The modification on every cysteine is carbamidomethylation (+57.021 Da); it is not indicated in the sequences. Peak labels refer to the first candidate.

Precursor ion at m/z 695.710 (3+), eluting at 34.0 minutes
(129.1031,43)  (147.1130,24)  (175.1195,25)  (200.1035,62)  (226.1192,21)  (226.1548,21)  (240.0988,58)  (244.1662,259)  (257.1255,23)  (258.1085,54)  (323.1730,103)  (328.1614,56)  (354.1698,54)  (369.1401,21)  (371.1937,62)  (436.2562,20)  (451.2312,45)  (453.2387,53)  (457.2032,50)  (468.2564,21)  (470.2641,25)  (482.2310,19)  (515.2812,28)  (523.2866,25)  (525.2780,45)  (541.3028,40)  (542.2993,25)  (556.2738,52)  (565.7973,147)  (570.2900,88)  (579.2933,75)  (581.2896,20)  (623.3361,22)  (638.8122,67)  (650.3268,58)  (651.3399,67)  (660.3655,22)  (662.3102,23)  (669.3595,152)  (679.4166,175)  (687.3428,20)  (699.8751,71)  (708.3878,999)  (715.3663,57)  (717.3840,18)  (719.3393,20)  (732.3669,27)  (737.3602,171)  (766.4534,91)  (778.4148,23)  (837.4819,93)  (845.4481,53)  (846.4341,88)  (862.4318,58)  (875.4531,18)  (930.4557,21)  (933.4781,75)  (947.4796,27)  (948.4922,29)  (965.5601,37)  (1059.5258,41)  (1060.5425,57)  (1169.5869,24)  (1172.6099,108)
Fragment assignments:
- y1 +K, 147.1130
- y2 +P, 244.1662
- y6, 679.4166
- y7 +S, 766.4534
- y8 +A, 837.4819
- y13²⁺, 708.3878
- b2 +AQ, 200.1035
- b3 +Q, 328.1614
- b4 +E, 457.2032
- b5 +L, 570.2900
- b6 +V, 669.3595
- y1-H2O, 129.1031
- y2-H2O, 226.1548
- y13-NH3²⁺, 699.8751
- b8-H2O, 845.4481
- b8-NH3, 846.4341
- int(PQ), 226.1192
- int(QE-H2O), 240.0988
- int(QQ), 257.1255
- int(QE), 258.1085
- int(PPQ), 323.1730
- int(QEL), 371.1937
- int(PPQL), 436.2562
- int(PPQQ), 451.2312
- int(QELV), 470.2641
- int(PPQQQ), 579.2933
- int(PPQQQA), 650.3268
Top candidate: AQQELVPPQQQASPPQLPK with an M+1 precursor 90%
Formula: C92H150N26O29
Theoretical neutral mass: 2083.1062 Da
Intensity explained: 64%
Bond coverage: 10 of 18
Protein match: Protein transport protein Sec16A (SEC16A, O15027)
Position in protein: 1057-1075
Species: Homo sapiens
Observed mass: 2084.108 Da (M+1 peak)
Order taken from the database: A1-Q2, P7-Q11, P14-L17

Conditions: Sample organism: Homo sapiens. Proteolysis was carried out with trypsin. The fragments were produced by HCD.